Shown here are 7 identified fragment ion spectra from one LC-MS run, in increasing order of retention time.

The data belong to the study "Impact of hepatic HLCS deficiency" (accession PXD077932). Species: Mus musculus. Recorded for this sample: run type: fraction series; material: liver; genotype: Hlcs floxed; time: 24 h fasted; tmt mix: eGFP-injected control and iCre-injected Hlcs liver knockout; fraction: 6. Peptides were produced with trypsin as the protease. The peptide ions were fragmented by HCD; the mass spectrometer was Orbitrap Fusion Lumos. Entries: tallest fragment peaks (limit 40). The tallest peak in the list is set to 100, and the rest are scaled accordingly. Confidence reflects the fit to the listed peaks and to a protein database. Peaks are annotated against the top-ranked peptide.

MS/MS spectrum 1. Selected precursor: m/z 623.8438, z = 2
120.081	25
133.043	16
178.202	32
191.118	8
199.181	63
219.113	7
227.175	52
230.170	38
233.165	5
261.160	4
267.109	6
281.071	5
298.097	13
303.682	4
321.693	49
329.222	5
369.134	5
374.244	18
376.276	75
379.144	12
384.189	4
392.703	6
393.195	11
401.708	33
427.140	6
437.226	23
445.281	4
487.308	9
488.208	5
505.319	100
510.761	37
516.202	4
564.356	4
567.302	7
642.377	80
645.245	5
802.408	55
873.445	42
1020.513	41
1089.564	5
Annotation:
  120.081 F immonium
  133.043 C(cam) immonium
  191.118 FA-CO internal
  199.181 a2
  219.113 FA internal
  227.175 b2
  230.170 intact tag
  233.165 IF-CO internal
  261.160 IF internal
  267.109 HE internal
  298.097 C(cam)H internal
  369.134 AC(cam)H internal
  374.244 b3
  376.276 y1
  379.144 FAC(cam) internal
  392.703 y4-H2O++
  393.195 y4-NH3++
  401.708 y4++
  427.140 C(cam)HE internal
  437.226 y5++
  445.281 b4
  487.308 y2-H2O
  505.319 y2
  510.761 y6++
  516.202 FAC(cam)H internal
  567.302 y7++
  642.377 y3
  802.408 y4
  873.445 y5
  1020.513 y6
Leading candidate: LIFAC(cam)HEK(tmt)
Estimated confidence: 0.99

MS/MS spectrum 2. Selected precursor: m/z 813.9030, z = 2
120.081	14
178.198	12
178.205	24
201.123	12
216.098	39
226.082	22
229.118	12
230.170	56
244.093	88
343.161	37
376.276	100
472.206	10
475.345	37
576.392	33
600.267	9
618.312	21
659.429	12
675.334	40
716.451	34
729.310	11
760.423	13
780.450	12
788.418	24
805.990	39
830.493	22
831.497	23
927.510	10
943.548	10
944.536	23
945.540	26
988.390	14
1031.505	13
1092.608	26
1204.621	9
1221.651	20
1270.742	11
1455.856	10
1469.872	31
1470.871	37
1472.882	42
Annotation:
  120.081 F immonium
  216.098 a2
  226.082 b2-H2O
  230.170 intact tag
  244.093 b2
  343.161 b3
  376.276 y1
  472.206 b4
  475.345 y2
  576.392 y3
  659.429 y4-CH4SO
  716.451 y5-CH4SO
  780.450 y5
  830.493 y6-CH4SO
  831.497 y6-CH4SO iso1
  944.536 y7-CH4SO
  945.540 y7-CH4SO iso1
Leading candidate: NEVEFNNGM(ox)TVK(tmt)
Estimated confidence: 0.99

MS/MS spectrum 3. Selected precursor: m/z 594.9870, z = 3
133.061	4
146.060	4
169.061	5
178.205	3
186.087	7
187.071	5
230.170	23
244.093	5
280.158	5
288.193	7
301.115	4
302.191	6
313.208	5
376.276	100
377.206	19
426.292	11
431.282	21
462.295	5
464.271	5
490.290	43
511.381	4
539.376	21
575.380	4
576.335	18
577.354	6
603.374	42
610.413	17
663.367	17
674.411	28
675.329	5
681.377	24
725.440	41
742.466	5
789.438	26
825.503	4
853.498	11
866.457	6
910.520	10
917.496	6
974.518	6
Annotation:
  186.087 QG internal
  187.071 AD internal
  230.170 intact tag
  244.093 DQ internal
  301.115 DQG internal
  376.276 y1
  377.206 b1
  426.292 b2-CH4SO
  462.295 a2
  490.290 b2
  539.376 b3-CH4SO
  575.380 a3
  576.335 y2-H2O
  603.374 b3
  610.413 b4-CH4SO
  663.367 y3-H2O
  674.411 b4
  681.377 y3
  725.440 b5-CH4SO
  789.438 b5
  853.498 b6-CH4SO
  866.457 y5
  910.520 b7-CH4SO
  917.496 b6
  974.518 b7
Leading candidate: (tmt)-M(ox)LLADQGQSW(diox)K(tmt)
Estimated confidence: 0.90

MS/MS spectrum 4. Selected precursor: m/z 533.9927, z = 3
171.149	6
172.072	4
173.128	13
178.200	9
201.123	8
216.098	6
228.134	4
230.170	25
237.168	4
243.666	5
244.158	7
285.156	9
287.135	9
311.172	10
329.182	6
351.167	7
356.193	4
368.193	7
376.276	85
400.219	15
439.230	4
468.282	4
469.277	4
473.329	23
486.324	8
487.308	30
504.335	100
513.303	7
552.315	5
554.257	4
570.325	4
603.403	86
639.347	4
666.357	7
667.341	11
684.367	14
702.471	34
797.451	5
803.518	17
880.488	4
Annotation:
  172.072 GN internal
  173.128 a2
  201.123 b2
  216.098 SQ internal
  228.134 NI internal
  230.170 intact tag
  244.158 y2-NH3++
  285.156 LGN internal
  287.135 SQA internal
  311.172 b3-H2O
  329.182 b3
  356.193 ALGN internal
  376.276 y1
  400.219 b4
  486.324 y2-H2O
  487.308 y2-NH3
  504.335 y2
  513.303 b5
  552.315 b6-H2O
  570.325 b6
  603.403 y3
  666.357 b7-H2O
  667.341 b7-NH3
  684.367 b7
  702.471 y4
  797.451 b8
  803.518 y5
  880.488 b9-H2O
Leading candidate: LSQALGNITVVQK(tmt)
Estimated confidence: 0.99

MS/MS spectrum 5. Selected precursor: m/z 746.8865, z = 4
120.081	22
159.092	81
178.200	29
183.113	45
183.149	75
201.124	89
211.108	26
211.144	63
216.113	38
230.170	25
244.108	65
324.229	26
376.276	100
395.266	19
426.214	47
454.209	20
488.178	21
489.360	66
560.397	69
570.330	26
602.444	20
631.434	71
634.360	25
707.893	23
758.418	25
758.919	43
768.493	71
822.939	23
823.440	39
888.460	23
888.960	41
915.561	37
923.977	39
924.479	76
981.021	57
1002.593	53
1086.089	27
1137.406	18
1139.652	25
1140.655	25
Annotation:
  120.081 F immonium
  159.092 W immonium
  183.149 PI-CO internal
  201.124 a2
  211.108 b2-H2O
  211.144 PI internal
  216.113 GW-CO internal
  230.170 intact tag
  244.108 GW internal
  324.229 PII internal
  376.276 y1
  395.266 PIIA internal
  454.209 b4-H2O
  488.178 GWED internal
  489.360 y2
  560.397 y3
  570.330 y8++
  631.434 y4
  634.360 y10++
  707.893 y11++
  758.418 y12++
  758.919 y12++ iso1
  768.493 y5
  822.939 y13++
  823.440 y13++ iso1
  888.460 y14++
  888.960 y14++ iso1
  915.561 y6
  923.977 y15++
  924.479 y15++ iso1
  1002.593 y7
  1139.652 y8
  1140.655 y8 iso1
Leading candidate: EVGWEDVPIIAMETFGAHSFHAAIK(tmt)
Estimated confidence: 0.99

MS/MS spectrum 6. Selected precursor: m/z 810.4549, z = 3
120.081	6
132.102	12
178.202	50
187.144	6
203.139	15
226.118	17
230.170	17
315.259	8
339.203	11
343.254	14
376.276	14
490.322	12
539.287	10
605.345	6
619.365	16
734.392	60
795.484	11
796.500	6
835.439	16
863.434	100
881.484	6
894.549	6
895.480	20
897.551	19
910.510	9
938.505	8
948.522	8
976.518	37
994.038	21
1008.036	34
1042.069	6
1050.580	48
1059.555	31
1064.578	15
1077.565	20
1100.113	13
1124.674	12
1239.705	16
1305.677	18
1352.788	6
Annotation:
  120.081 F immonium
  132.102 y1
  203.139 y2
  226.118 PQ internal
  230.170 intact tag
  315.259 a1
  339.203 PQL internal
  343.254 b1
  490.322 b2
  619.365 b3
  734.392 b4
  796.500 y7
  835.439 a5
  863.434 b5
  895.480 b13++
  897.551 y8
  948.522 a6
  976.518 b6
  1008.036 b15++
  1059.555 b7-H2O
  1064.578 b16++
  1077.565 b7
  1124.674 y10
  1239.705 y11
  1305.677 b9
  1352.788 y12
Leading candidate: (tmt)-LFEDELTLDNLTRPQLVAL
Estimated confidence: 0.99

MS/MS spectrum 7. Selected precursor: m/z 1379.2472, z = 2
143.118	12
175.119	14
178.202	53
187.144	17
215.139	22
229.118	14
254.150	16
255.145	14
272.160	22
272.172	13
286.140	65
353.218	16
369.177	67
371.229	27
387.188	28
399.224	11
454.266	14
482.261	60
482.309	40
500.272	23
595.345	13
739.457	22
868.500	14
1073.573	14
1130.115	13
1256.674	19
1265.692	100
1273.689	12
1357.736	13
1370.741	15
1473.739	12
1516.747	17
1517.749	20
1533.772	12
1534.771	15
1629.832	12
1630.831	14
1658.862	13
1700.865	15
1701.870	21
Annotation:
  175.119 y1
  187.144 IT-CO internal
  215.139 IT internal
  229.118 b2
  254.150 GIT-H2O internal
  255.145 y2-NH3
  272.160 GIT internal
  272.172 y2
  286.140 b3
  371.229 a4
  387.188 DGIT internal
  399.224 b4
  482.261 b5-H2O
  482.309 y4
  500.272 b5
  595.345 b6-H2O
  739.457 y6
  868.500 y7
  1256.674 y10-NH3
  1273.689 y10
  1370.741 p-NH3++
  1516.747 y12-NH3
  1517.749 y12-NH3 iso1
  1533.772 y12
  1534.771 y12 iso1
  1630.831 b15-NH3
  1700.865 y14-NH3
  1701.870 y14-NH3 iso1
Leading candidate: IDGITIVQSLAIMEYLEETRPIPR
Estimated confidence: 0.90